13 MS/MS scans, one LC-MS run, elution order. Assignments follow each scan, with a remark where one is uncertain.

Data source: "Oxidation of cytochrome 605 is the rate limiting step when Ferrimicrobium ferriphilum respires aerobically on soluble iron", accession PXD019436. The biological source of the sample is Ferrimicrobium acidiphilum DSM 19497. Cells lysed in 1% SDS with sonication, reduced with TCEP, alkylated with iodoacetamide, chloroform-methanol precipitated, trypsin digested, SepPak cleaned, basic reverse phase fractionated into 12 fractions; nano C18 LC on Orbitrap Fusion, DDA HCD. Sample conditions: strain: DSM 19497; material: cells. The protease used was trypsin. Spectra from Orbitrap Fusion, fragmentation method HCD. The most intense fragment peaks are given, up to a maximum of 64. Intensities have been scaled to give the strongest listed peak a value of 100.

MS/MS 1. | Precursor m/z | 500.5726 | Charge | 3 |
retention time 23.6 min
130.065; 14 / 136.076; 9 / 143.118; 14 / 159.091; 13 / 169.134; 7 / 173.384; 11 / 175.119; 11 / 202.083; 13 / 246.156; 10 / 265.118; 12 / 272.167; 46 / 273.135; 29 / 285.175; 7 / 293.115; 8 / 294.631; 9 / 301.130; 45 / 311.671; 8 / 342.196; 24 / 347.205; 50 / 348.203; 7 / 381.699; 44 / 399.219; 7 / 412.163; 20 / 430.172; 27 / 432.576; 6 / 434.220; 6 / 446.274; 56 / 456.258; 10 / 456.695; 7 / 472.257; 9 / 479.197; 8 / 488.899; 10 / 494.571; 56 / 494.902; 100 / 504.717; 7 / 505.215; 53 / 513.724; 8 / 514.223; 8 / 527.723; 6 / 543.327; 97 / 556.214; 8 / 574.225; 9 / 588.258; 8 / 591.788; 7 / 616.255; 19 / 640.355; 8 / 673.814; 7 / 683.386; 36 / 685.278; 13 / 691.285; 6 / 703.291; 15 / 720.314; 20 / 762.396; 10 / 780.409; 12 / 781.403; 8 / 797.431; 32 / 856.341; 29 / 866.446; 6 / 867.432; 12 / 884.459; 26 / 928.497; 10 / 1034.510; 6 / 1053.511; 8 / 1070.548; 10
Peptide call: HYEWSNGT[-18.0106]PVTAR
Reliability: 80%
Lower-ranked matches: anything else, probability 20%
Marked peaks: 175.119 = y1, 246.156 = y2, 347.205 = y3, 446.274 = y4, 543.327 = y5, 272.167 = y5 2+, 683.386 = y7, 342.196 = y7 2+, 797.431 = y8, 399.219 = y8 2+, 884.459 = y9, 1070.548 = y10, 301.130 = b2, 430.172 = b3, 616.255 = b4, 703.291 = b5, 479.197 = b8 2+, 527.723 = b9 2+, 780.409 = y8-NH3, 866.446 = y9-H2O, 867.432 = y9-NH3, 434.220 = y9-NH3 2+, 1053.511 = y10-NH3, 591.788 = y11-NH3 2+, 412.163 = b3-H2O, 685.278 = b5-H2O, 856.341 = b7-H2O, 273.135 = a2, 588.258 = a4, 494.571 = parent-H2O 3+, 494.902 = parent-NH3 3+, 202.083 = internal SN, 265.118 = internal YE-CO, 293.115 = internal YE, 136.076 = immonium Y, 159.091 = immonium W

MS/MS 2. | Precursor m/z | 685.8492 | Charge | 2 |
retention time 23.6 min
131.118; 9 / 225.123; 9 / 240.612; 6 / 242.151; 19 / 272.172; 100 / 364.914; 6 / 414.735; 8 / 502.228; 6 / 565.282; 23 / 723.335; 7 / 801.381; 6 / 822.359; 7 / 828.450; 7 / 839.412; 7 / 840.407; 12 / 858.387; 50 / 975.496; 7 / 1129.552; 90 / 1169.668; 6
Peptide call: IQPGTTTGLDDPR
Reliability: 80%
Lower-ranked matches: anything else, probability 20%
Marked peaks: 272.172 = y2, 502.228 = y4, 1129.552 = y11, 565.282 = y11 2+, 242.151 = b2, 225.123 = b2-NH3

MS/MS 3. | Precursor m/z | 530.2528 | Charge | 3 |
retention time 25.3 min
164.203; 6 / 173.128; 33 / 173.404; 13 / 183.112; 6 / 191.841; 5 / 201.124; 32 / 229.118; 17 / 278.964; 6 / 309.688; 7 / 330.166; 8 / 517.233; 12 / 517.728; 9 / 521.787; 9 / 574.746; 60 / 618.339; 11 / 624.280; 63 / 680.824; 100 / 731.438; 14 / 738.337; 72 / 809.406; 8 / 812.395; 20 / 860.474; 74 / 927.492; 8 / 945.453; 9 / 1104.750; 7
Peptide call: LDLVDDEEQ[+0.9840]ARER
Reliability: 80%
Lower-ranked matches: anything else, probability 20%
Marked peaks: 517.233 = y8 2+, 574.746 = y9 2+, 624.280 = y10 2+, 680.824 = y11 2+, 738.337 = y12 2+, 229.118 = b2, 201.124 = a2

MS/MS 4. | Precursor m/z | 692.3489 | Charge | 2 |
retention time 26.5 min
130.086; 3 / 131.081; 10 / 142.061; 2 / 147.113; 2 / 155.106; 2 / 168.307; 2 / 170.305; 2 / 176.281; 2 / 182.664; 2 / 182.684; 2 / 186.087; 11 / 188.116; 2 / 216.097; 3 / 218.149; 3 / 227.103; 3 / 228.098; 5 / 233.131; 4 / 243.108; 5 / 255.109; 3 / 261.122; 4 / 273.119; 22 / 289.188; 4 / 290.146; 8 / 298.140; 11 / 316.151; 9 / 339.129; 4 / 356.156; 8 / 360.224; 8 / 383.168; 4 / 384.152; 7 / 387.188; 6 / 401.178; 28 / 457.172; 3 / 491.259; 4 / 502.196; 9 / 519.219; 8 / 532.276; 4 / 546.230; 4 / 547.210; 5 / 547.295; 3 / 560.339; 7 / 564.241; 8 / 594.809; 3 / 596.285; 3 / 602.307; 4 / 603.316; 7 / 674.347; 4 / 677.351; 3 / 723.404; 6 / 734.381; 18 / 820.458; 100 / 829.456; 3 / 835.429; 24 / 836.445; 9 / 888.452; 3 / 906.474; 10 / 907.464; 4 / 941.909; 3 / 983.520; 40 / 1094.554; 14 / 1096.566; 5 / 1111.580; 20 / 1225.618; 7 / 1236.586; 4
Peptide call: [+57.0215]-TNQYPYSIAAAK
Reliability: 55%
Lower-ranked matches: anything else, probability 45%
Marked peaks: 147.113 = y1, 218.149 = y2, 289.188 = y3, 360.224 = y4, 560.339 = y6, 723.404 = y7, 820.458 = y8, 983.520 = y9, 1111.580 = y10, 1225.618 = y11, 273.119 = b2, 401.178 = b3, 564.241 = b4, 130.086 = y1-NH3, 1094.554 = y10-NH3, 255.109 = b2-H2O, 383.168 = b3-H2O, 384.152 = b3-NH3, 546.230 = b4-H2O, 547.210 = b4-NH3, 131.081 = a1, 243.108 = internal NQ, 261.122 = internal YP, 532.276 = internal PYSIA, 603.316 = internal PYSIAA

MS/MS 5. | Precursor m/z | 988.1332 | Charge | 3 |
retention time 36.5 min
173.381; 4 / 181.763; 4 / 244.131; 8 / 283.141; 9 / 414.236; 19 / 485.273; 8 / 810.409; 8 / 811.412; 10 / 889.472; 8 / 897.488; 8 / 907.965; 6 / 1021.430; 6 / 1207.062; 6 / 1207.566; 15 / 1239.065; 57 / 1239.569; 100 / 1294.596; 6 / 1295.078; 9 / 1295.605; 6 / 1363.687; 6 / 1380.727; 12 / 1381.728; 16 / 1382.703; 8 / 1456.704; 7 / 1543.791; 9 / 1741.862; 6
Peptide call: GVSLQPSC[+57.0215]YLDVADGM[+15.9949]EVFTESDAVKK isolated at M+1
Reliability: 60%
Lower-ranked matches: anything else, probability 40%
Marked peaks: 1456.704 = y13, 1239.065 = y22 2+, 244.131 = b3, 485.273 = b5, 1207.062 = y22-CH4SO 2+, 1294.596 = y23-NH3 2+, 414.236 = internal DAVK, 1207.566 = y22-CH4SO 2+ iso1, 1239.569 = y22 2+ iso1

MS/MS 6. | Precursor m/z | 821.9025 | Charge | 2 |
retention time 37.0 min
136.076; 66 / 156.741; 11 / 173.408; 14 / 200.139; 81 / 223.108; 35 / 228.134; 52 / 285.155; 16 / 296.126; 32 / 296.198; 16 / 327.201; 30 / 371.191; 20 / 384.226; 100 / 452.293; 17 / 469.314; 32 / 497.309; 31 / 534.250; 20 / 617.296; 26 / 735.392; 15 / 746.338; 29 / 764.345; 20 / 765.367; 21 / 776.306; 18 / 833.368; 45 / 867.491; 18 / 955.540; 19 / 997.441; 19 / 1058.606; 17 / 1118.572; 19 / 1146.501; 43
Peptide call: NIVGIPTTAYTESYN
Reliability: 90%
Monoisotopic mass: 1641.7886 Da; Precursor mass error: +1.1 ppm; Peptide ends: one end was not made by the enzyme
Marked peaks: 296.126 = y2, 776.306 = y6, 1146.501 = y10, 228.134 = b2, 327.201 = b3, 384.226 = b4, 497.309 = b5, 867.491 = b9, 200.139 = a2, 469.314 = a5, 371.191 = internal PTTA, 136.076 = immonium Y

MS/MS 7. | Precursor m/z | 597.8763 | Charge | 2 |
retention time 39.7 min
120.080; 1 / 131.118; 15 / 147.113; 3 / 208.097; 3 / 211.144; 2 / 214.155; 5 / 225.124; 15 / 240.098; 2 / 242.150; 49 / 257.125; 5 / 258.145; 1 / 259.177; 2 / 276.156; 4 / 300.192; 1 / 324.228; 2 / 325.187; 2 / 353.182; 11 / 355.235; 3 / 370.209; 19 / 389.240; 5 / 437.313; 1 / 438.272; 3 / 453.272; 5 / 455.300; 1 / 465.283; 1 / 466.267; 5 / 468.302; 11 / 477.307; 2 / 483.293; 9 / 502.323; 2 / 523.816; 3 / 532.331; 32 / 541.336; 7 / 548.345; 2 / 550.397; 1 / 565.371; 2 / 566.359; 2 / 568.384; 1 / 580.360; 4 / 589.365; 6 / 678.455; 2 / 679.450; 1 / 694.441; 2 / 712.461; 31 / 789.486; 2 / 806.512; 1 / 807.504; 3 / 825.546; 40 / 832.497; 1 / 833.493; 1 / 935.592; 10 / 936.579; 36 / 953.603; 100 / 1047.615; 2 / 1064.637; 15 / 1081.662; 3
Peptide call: IQQLLPLLEK
Reliability: 99%
Monoisotopic mass: 1193.7384 Da; Precursor mass error: -0.3 ppm; Peptide ends: one end was not made by the enzyme
Marked peaks: 147.113 = y1, 276.156 = y2, 389.240 = y3, 502.323 = y4, 300.192 = y5 2+, 712.461 = y6, 825.546 = y7, 953.603 = y8, 477.307 = y8 2+, 1081.662 = y9, 541.336 = y9 2+, 242.150 = b2, 370.209 = b3, 483.293 = b4, 806.512 = b7, 258.145 = y2-H2O, 935.592 = y8-H2O, 936.579 = y8-NH3, 468.302 = y8-H2O 2+, 1064.637 = y9-NH3, 532.331 = y9-H2O 2+, 225.124 = b2-NH3, 353.182 = b3-NH3, 465.283 = b4-H2O, 466.267 = b4-NH3, 789.486 = b7-NH3, 214.155 = a2, 455.300 = a4, 589.365 = parent-NH3 2+, 211.144 = internal LP, 257.125 = internal QQ, 324.228 = internal LLP, 355.235 = internal QLL, 437.313 = internal LLPL, 453.272 = internal PLLE

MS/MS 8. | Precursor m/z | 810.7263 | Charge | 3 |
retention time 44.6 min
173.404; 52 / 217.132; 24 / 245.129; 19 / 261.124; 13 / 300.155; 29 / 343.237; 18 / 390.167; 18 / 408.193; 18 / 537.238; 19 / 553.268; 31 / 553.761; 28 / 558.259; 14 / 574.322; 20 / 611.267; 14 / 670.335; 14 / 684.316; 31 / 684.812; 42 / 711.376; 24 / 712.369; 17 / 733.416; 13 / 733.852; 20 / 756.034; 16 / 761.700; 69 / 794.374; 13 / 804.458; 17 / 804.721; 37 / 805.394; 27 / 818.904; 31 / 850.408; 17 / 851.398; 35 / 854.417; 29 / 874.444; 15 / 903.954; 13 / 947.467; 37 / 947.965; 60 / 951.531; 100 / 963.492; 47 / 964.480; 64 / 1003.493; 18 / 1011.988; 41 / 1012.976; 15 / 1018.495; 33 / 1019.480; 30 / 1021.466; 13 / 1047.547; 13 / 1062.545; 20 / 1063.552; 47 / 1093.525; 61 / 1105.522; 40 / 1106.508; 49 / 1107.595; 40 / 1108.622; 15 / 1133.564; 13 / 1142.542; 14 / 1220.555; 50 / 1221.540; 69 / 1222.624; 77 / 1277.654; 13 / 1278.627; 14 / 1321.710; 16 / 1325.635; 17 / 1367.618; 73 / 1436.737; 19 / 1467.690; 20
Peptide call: FPYQ[+0.9840]SVAGLVFDSGSYHANLEK
Reliability: 98%
Monoisotopic mass: 2429.1539 Da; Precursor mass error: +1.3 ppm
Marked peaks: 574.322 = y5, 711.376 = y6, 874.444 = y7, 1018.495 = y9, 1105.522 = y10, 553.268 = y10 2+, 1220.555 = y11, 1367.618 = y12, 684.316 = y12 2+, 733.852 = y13 2+, 818.904 = y15 2+, 854.417 = y16 2+, 903.954 = y17 2+, 947.467 = y18 2+, 1011.988 = y19 2+, 1093.525 = y20 2+, 761.700 = y21 3+, 245.129 = b2, 408.193 = b3, 537.238 = b4, 794.374 = b7, 851.398 = b8, 964.480 = b9, 1063.552 = b10, 1325.635 = b12, 1021.466 = b19 2+, 1142.542 = b21 2+, 1003.493 = y19-NH3 2+, 217.132 = a2, 804.721 = parent-H2O 3+, 261.124 = internal PY, 390.167 = internal PYQ[+0.9840], 684.812 = y12 2+ iso1, 947.965 = y18 2+ iso1

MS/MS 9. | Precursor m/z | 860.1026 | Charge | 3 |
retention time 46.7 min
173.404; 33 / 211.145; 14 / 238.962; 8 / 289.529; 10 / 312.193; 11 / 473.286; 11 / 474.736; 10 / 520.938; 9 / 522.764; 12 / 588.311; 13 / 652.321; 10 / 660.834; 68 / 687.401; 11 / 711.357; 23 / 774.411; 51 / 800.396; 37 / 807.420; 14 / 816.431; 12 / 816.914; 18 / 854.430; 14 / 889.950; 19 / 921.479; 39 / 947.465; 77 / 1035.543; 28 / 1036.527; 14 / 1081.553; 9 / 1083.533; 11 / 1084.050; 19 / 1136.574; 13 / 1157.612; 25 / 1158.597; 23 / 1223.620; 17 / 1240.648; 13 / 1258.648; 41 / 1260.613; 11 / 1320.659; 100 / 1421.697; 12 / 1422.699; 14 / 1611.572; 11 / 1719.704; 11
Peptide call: PGASPNYIFPLTPSTNFSVDNLAR
Reliability: 90%
Monoisotopic mass: 2577.2864 Da; Precursor mass error: -0.1 ppm; Peptide ends: one end was not made by the enzyme
Marked peaks: 473.286 = y4, 588.311 = y5, 774.411 = y7, 921.479 = y8, 1136.574 = y10, 1223.620 = y11, 1320.659 = y12, 660.834 = y12 2+, 1421.697 = y13, 711.357 = y13 2+, 816.431 = y15 2+, 889.950 = y16 2+, 800.396 = b8, 947.465 = b9, 1157.612 = b11, 1258.648 = b12, 652.321 = y12-NH3 2+, 807.420 = y15-H2O 2+, 1240.648 = b12-H2O, 854.430 = parent-NH3 3+, 211.145 = internal PL, 312.193 = internal PLT, 1422.699 = y13 iso1

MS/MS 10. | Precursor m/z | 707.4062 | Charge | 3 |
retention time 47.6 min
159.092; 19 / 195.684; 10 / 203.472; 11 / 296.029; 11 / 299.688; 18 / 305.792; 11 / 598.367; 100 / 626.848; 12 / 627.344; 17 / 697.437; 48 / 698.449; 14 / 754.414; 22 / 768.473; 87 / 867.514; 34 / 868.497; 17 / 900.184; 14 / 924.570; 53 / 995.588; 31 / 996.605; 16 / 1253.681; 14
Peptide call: EIQNGLVLWAAGVAVPAVVGR isolated at M+1
Reliability: 90%
Monoisotopic mass: 2118.1950 Da
Marked peaks: 598.367 = y6, 299.688 = y6 2+, 697.437 = y7, 768.473 = y8, 924.570 = y10, 995.588 = y11, 754.414 = b7, 159.092 = immonium W

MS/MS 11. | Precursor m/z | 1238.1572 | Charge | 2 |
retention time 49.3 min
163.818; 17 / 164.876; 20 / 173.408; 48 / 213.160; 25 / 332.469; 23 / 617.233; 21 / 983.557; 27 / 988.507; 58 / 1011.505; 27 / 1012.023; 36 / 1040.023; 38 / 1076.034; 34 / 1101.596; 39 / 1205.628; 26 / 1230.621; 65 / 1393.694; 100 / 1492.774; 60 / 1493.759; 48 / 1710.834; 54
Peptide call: LVIAGPTLW[+31.9898]VYEINNALLQC[+57.0215]R
Reliability: 40%
Lower-ranked matches: anything else, probability 60%
Marked peaks: 988.507 = y8, 1101.596 = y9, 1230.621 = y10, 1393.694 = y11, 1492.774 = y12, 1710.834 = y13, 1011.505 = y16 2+, 1040.023 = y17 2+, 213.160 = b2, 983.557 = b9

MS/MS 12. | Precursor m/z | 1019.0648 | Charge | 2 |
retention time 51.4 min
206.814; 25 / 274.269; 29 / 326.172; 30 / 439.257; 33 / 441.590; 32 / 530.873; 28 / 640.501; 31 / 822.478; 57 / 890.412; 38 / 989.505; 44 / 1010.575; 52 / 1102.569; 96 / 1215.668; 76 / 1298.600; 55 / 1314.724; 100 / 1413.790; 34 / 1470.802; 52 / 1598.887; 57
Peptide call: LPVEQGVVILVDDVIQ[+0.9840]SGR
Reliability: 80%
Lower-ranked matches: anything else, probability 20%
Marked peaks: 890.412 = y8, 989.505 = y9, 1102.569 = y10, 1215.668 = y11, 1314.724 = y12, 1413.790 = y13, 1470.802 = y14, 1598.887 = y15, 439.257 = b4, 822.478 = b8, 326.172 = internal PVE

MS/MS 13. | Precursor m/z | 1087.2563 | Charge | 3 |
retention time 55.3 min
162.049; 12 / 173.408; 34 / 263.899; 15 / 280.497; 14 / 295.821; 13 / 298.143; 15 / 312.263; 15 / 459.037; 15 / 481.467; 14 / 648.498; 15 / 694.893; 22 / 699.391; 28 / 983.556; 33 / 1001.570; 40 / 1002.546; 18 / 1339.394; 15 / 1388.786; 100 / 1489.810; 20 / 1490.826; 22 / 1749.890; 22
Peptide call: LPFATTLASVPAEVIQ[+0.9840]MTPTNLQLTFVIDK
Reliability: 55%
Lower-ranked matches: anything else, probability 45%
Marked peaks: 1388.786 = y12, 694.893 = y12 2+, 1489.810 = y13, 1749.890 = y15, 1001.570 = b10, 983.556 = b10-H2O